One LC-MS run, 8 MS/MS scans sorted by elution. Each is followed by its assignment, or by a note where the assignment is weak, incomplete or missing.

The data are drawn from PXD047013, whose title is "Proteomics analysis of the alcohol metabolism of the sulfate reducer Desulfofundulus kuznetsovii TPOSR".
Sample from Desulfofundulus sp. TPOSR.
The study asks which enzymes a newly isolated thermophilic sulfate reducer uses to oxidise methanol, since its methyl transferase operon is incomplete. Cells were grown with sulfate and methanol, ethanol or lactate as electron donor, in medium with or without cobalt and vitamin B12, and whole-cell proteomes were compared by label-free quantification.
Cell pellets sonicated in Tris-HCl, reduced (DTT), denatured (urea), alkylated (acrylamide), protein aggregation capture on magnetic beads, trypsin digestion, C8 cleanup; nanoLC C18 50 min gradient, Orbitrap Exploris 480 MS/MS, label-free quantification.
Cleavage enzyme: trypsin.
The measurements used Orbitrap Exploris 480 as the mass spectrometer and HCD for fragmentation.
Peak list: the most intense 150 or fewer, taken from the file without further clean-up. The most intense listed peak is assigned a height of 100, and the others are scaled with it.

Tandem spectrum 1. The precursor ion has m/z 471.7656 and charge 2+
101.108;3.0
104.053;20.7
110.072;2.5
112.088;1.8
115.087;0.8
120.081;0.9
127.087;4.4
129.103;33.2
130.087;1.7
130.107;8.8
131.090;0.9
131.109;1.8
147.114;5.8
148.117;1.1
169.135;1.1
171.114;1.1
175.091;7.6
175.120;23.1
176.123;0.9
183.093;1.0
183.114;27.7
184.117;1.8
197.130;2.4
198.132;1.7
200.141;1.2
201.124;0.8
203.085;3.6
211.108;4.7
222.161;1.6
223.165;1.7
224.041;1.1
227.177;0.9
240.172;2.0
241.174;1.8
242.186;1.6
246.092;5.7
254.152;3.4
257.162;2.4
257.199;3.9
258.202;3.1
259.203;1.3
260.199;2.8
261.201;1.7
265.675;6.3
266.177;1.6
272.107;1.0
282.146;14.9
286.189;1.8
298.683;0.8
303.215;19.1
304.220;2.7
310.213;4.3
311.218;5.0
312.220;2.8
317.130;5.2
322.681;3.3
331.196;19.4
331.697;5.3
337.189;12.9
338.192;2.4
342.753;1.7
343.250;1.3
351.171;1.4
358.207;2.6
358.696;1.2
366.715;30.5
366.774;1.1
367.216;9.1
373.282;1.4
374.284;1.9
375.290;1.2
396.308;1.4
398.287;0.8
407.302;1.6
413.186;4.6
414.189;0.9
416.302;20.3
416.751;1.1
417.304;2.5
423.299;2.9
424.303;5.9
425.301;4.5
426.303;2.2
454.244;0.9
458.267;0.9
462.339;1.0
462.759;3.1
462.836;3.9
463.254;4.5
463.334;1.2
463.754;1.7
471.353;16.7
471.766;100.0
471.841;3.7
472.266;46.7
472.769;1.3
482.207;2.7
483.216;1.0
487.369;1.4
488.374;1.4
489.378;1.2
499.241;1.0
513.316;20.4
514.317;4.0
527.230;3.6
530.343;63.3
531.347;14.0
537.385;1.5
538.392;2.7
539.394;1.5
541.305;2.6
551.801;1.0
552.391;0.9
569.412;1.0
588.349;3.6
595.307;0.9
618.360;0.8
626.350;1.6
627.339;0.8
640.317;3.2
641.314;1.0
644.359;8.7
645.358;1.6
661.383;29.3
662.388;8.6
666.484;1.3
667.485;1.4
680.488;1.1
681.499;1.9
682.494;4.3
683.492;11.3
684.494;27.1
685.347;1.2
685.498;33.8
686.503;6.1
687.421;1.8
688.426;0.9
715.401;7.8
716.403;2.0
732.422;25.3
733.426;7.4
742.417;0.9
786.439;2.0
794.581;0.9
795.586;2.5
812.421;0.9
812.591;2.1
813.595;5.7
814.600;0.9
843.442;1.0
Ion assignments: [(175.120, "y1 +R"), (303.215, "y2 +K"), (416.302, "y3 +I"), (530.343, "y4 +N"), (265.675, "y4 2+"), (661.383, "y5 +M"), (331.196, "y5 2+"), (732.422, "y6 +A"), (366.715, "y6 2+"), (211.108, "b2 +(pyro)-EV"), (282.146, "b3 +A"), (413.186, "b4 +M"), (527.230, "b5 +N"), (640.317, "b6 +I"), (286.189, "y2-NH3"), (398.287, "y3-H2O"), (513.316, "y4-NH3"), (257.162, "y4-NH3 2+"), (644.359, "y5-NH3"), (322.681, "y5-NH3 2+"), (715.401, "y6-NH3"), (183.114, "a2"), (254.152, "a3"), (462.759, "precursor-H2O 2+"), (463.254, "precursor-NH3 2+"), (471.766, "precursor 2+"), (171.114, "VA internal"), (175.091, "AM-CO internal"), (203.085, "AM internal"), (242.186, "IK internal"), (246.092, "MN internal"), (317.130, "AMN internal"), (101.108, "immonium K"), (104.053, "immonium M"), (112.088, "immonium R-NH3"), (176.123, "y1 13C"), (184.117, "a2 13C"), (266.177, "y4 2+ 13C"), (304.220, "y2 13C"), (331.697, "y5 2+ 13C"), (367.216, "y6 2+ 13C"), (414.189, "b4 13C"), (417.304, "y3 13C"), (463.754, "precursor-NH3 2+ 13C"), (472.266, "precursor 2+ 13C"), (472.769, "precursor 2+ 13C2"), (514.317, "y4-NH3 13C"), (531.347, "y4 13C"), (645.358, "y5-NH3 13C"), (662.388, "y5 13C"), (716.403, "y6-NH3 13C"), (733.426, "y6 13C")]
ID: (pyro)-EVAMNIKR
Match confidence: 75%
Other candidates: anything else (25%)

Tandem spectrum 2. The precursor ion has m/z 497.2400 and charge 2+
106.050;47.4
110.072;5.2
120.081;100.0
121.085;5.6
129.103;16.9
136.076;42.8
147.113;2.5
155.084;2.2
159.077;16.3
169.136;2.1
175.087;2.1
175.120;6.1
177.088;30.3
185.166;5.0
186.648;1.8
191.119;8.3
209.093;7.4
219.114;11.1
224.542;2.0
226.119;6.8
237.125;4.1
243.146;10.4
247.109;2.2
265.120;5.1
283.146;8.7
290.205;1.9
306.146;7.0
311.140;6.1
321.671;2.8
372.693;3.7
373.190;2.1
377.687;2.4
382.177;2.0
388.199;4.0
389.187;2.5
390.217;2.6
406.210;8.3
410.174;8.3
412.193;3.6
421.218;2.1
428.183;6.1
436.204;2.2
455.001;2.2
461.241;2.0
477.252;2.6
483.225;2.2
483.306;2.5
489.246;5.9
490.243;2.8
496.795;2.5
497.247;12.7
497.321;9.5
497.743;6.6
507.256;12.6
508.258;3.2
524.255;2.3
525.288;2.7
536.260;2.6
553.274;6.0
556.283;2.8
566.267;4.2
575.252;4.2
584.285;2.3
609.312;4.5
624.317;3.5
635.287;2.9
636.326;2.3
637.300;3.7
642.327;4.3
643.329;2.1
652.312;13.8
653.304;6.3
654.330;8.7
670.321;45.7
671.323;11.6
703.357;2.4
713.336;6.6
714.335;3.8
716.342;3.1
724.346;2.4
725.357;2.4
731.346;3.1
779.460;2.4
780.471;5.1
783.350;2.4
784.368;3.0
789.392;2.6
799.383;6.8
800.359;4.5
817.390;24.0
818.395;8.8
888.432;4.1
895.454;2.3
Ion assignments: [(106.050, "y1 +S"), (177.088, "y2 +A"), (243.146, "b2 +NK"), (406.210, "b3 +Y"), (507.256, "b4 +T"), (670.321, "b5 +Y"), (817.390, "b6 +F"), (888.432, "b7 +A"), (159.077, "y2-H2O"), (306.146, "y3-H2O"), (226.119, "b2-NH3"), (388.199, "b3-H2O"), (389.187, "b3-NH3"), (489.246, "b4-H2O"), (652.312, "b5-H2O"), (799.383, "b6-H2O"), (800.359, "b6-NH3"), (436.204, "b7-NH3 2+"), (642.327, "a5"), (789.392, "a6"), (191.119, "FA-CO internal"), (219.114, "FA internal"), (237.125, "YT-CO internal"), (247.109, "YT-H2O internal"), (265.120, "YT internal"), (283.146, "YF-CO internal"), (311.140, "YF internal"), (382.177, "YFA internal"), (410.174, "YTY-H2O internal"), (428.183, "YTY internal"), (483.225, "TYFA internal"), (575.252, "YTYF internal"), (120.081, "immonium F"), (136.076, "immonium Y"), (121.085, "immonium F 13C"), (508.258, "b4 13C"), (643.329, "a5 13C"), (671.323, "b5 13C"), (818.395, "b6 13C")]
ID: NKYTYFAS
Match confidence: 99%
Modifications: none; Elemental formula: C47H64N10O14; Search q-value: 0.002

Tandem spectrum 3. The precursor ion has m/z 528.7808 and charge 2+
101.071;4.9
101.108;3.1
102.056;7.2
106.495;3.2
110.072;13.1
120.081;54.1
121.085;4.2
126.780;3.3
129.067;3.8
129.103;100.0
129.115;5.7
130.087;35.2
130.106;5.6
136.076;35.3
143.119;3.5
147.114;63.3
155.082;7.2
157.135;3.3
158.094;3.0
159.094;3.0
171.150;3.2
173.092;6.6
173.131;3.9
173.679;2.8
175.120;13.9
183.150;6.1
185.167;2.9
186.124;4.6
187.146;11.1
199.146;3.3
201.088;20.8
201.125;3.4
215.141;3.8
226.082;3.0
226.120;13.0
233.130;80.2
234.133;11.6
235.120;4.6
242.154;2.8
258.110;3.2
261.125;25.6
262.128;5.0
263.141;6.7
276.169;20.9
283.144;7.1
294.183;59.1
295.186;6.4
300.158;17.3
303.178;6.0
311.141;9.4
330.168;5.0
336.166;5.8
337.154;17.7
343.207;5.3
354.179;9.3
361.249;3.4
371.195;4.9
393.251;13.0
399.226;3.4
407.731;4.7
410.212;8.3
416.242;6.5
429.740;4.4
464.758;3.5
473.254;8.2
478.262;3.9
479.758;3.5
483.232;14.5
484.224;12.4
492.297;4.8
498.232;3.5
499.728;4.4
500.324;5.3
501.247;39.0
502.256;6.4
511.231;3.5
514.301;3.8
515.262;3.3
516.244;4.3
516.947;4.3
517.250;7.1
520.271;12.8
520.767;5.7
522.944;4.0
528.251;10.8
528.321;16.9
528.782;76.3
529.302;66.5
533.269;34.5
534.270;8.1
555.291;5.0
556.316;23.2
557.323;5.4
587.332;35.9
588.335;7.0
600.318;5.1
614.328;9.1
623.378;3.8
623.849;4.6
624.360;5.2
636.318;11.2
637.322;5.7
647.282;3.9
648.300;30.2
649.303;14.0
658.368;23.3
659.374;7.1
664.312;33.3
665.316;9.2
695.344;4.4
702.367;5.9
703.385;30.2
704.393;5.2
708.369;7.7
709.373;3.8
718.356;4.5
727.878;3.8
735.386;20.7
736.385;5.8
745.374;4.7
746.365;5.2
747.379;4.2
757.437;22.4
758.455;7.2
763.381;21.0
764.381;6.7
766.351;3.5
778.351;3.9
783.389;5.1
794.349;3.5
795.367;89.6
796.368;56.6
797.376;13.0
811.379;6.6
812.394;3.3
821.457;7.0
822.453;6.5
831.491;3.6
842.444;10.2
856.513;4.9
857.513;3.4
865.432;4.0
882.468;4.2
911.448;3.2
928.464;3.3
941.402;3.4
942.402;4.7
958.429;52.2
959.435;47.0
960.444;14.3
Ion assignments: [(147.114, "y1 +K"), (294.183, "y2 +F"), (393.251, "y3 +V"), (556.316, "y4 +Y"), (703.385, "y5 +F"), (416.242, "y6 2+ +K"), (226.082, "b2 +(pyro)-EN"), (354.179, "b3 +K"), (501.247, "b4 +F"), (664.312, "b5 +Y"), (763.381, "b6 +V"), (129.103, "y1-H2O"), (130.087, "y1-NH3"), (407.731, "y6-NH3 2+"), (336.166, "b3-H2O"), (337.154, "b3-NH3"), (483.232, "b4-H2O"), (484.224, "b4-NH3"), (647.282, "b5-NH3"), (745.374, "b6-H2O"), (473.254, "a4"), (636.318, "a5"), (735.386, "a6"), (520.271, "precursor-NH3 2+"), (528.782, "precursor 2+"), (410.212, "FYV internal"), (101.108, "immonium K"), (102.056, "immonium E"), (120.081, "immonium F"), (136.076, "immonium Y"), (121.085, "immonium F 13C"), (130.106, "y1-H2O 13C"), (295.186, "y2 13C"), (502.256, "b4 13C"), (557.323, "y4 13C"), (637.322, "a5 13C"), (665.316, "b5 13C"), (704.393, "y5 13C"), (736.385, "a6 13C"), (764.381, "b6 13C")]
ID: (pyro)-ENKFYVFK
Match confidence: 75%
Other candidates: anything else (25%)

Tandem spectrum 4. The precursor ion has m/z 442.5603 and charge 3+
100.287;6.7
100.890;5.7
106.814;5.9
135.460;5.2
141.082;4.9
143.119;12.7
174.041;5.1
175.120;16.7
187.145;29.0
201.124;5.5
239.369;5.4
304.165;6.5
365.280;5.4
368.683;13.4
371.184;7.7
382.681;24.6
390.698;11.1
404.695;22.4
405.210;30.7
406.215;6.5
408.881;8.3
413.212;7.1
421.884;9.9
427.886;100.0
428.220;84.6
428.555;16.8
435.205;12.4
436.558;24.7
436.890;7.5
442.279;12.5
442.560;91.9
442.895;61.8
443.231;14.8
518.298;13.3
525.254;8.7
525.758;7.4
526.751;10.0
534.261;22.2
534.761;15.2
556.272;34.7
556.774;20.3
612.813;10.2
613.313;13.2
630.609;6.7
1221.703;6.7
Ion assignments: [(175.120, "y1 +R"), (304.165, "y2 +E"), (405.210, "y3 +T"), (518.298, "y4 +I"), (435.205, "y7 2+ +ALE(ca)"), (556.272, "y9 2+ +LE"), (371.184, "y9 3+"), (612.813, "y10 2+ +L"), (408.881, "y10 3+"), (187.145, "a2"), (436.558, "precursor-H2O 3+"), (442.560, "precursor 3+"), (406.215, "y3 13C"), (436.890, "precursor-H2O 3+ 13C"), (442.895, "precursor 3+ 13C"), (443.231, "precursor 3+ 13C2"), (556.774, "y9 2+ 13C"), (613.313, "y10 2+ 13C")]
ID: TLLEALEITER with a calcium ion in place of two protons (+37.947 Da) (unlocalised)
Match confidence: 90%

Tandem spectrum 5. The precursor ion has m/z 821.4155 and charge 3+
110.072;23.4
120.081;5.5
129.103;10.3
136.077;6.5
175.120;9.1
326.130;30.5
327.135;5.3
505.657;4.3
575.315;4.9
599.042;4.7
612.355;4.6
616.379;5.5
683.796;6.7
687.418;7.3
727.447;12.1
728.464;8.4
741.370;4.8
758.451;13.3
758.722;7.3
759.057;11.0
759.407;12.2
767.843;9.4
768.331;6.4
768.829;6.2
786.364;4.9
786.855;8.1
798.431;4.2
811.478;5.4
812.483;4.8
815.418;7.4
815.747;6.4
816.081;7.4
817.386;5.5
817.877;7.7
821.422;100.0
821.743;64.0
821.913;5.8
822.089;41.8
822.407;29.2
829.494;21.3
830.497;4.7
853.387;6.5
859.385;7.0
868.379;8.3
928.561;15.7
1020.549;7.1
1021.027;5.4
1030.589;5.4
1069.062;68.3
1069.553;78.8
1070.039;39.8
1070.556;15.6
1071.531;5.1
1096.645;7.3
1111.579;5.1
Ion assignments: [(175.120, "y1 +R"), (616.379, "y6"), (687.418, "y7 +A"), (758.451, "y8 +A"), (829.494, "y9 +A"), (928.561, "y10 +V"), (1096.645, "y12 +PA"), (1069.062, "y21 2+"), (758.722, "y22 3+ +H"), (326.130, "b3 +MGH"), (683.796, "b12 2+"), (767.843, "b14 2+ +PA"), (811.478, "y9-H2O"), (815.418, "precursor-H2O 3+"), (110.072, "immonium H"), (136.077, "immonium Y"), (327.135, "b3 13C"), (759.057, "y22 3+ 13C"), (812.483, "y9-H2O 13C"), (815.747, "precursor-H2O 3+ 13C"), (816.081, "precursor-H2O 3+ 13C2"), (830.497, "y9 13C")]
ID: MGHPESEVYLSNPAVAAASAILGR + a sodium ion in place of a proton (+21.982 Da) (site open)
Match confidence: 40%
Other candidates: anything else (60%)

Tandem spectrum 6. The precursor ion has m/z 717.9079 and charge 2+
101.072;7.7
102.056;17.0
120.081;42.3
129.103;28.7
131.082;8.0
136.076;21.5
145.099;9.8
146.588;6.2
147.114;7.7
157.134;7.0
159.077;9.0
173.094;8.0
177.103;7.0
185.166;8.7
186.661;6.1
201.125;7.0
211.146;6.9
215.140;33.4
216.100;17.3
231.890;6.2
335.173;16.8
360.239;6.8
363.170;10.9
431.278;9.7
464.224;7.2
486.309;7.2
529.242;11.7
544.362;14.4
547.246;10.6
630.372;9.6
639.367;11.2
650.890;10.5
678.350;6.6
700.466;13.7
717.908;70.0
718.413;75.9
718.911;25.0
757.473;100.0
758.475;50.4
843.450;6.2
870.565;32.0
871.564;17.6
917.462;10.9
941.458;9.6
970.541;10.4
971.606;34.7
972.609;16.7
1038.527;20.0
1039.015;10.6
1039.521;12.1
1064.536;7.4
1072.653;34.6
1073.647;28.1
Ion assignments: [(147.114, "y1 +K"), (360.239, "y3 +GR"), (431.278, "y4 +A"), (544.362, "y5 +L"), (757.473, "y8 +GGV"), (870.565, "y9 +I"), (971.606, "y10 +T"), (486.309, "y10 2+"), (1072.653, "y11 +T"), (159.077, "b2 +SA"), (216.100, "b3 +G"), (363.170, "b4 +F"), (464.224, "b5 +T"), (678.350, "b7 +TI"), (129.103, "y1-H2O"), (630.372, "y13-NH3 2+"), (131.082, "a2"), (335.173, "a4"), (717.908, "precursor 2+"), (215.140, "TI internal"), (120.081, "immonium F"), (718.413, "precursor 2+ 13C"), (718.911, "precursor 2+ 13C2"), (758.475, "y8 13C"), (871.564, "y9 13C"), (972.609, "y10 13C"), (1073.647, "y11 13C")]
ID: SAGFTTIGGVLAGRK
Match confidence: 99%
Modifications: none; Elemental formula: C63H107N19O19; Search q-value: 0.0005

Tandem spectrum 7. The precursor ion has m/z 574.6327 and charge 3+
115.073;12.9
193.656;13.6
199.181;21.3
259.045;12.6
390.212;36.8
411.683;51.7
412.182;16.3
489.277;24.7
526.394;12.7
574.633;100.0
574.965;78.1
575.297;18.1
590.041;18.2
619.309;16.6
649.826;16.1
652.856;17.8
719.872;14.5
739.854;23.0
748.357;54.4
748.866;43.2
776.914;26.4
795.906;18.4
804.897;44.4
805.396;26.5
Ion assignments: [(390.212, "y4"), (489.277, "y5 +V"), (619.309, "y13 2+"), (748.357, "y15 2+ +EE"), (804.897, "y16 2+ +L"), (739.854, "y15-NH3 2+"), (795.906, "y16-H2O 2+"), (199.181, "a2"), (574.633, "precursor 3+"), (574.965, "precursor 3+ 13C"), (575.297, "precursor 3+ 13C2"), (748.866, "y15 2+ 13C"), (805.396, "y16 2+ 13C")]
ID: ILEELADVLGAAVGASR with a calcium ion in place of two protons (+37.947 Da) (unlocalised)
Match confidence: 40%
Other candidates: anything else (60%)

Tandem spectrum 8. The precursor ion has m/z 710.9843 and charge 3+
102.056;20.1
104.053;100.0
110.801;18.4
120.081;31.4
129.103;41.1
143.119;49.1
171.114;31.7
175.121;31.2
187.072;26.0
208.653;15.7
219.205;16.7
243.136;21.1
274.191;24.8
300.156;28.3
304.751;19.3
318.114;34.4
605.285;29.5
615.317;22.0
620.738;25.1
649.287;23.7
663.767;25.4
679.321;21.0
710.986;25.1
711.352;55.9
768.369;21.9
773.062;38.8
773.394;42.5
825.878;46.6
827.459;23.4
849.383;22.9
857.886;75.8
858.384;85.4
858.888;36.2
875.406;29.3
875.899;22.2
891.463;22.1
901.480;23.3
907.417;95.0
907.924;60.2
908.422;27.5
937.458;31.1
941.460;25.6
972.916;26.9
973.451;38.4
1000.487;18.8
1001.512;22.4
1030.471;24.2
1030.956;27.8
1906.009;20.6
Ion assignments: [(175.121, "y1 +R"), (274.191, "y2 +V"), (679.321, "y5 +EM(ox)E"), (891.463, "y7 +LV"), (857.886, "y14 2+"), (907.417, "y15 2+ +V"), (605.285, "y15 3+"), (972.916, "y16 2+ +M"), (1030.471, "y17 2+ +D"), (187.072, "b2 +AD"), (318.114, "b3 +M"), (615.317, "y10-NH3 2+"), (849.383, "y14-NH3 2+"), (710.986, "precursor 3+"), (102.056, "immonium E"), (104.053, "immonium M"), (858.384, "y14 2+ 13C"), (858.888, "y14 2+ 13C2"), (907.924, "y15 2+ 13C"), (908.422, "y15 2+ 13C2")]
ID: ADMVDDAELLELVEM(ox)EVR, carrying a calcium ion in place of two protons (+37.947 Da) at an undetermined site
Match confidence: 40%
Other candidates: anything else (60%)